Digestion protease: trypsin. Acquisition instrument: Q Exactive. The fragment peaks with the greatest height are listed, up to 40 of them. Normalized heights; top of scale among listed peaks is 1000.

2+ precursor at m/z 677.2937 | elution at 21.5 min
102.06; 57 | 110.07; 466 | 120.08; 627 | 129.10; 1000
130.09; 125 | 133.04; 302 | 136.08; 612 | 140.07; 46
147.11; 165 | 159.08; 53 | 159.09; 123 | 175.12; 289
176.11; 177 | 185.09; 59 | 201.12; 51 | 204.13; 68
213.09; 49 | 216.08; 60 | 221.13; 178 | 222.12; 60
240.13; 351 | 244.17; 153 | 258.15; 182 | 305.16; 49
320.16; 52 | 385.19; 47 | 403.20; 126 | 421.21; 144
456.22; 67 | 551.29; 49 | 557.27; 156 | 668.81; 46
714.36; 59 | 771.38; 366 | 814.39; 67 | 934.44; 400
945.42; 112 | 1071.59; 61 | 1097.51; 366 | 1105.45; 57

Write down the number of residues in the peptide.
Peptide length = 11 residues.

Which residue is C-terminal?
The residue is lysine (K).

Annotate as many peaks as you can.
immonium H: 110.07
immonium F: 120.08
y(1)-H2O: 129.10
y(1)-NH3: 130.09
immonium C(cam): 133.04
y(1): 147.11
immonium W: 159.09
y(2): 204.13
a(2): 221.13
y(4): 456.22
y(5): 557.27
y(7): 814.39
y(8): 945.42
y(9): 1105.45

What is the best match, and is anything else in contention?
{"FTC[Carbamidomethyl]MAWTHDGK": "99%"}

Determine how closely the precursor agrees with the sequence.
The calculated m/z comes out at 677.2894, for an error of +6.4 ppm.

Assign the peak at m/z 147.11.
The peak at m/z 147.11 comes from y(1), that is, the last residue (K), charge 1+.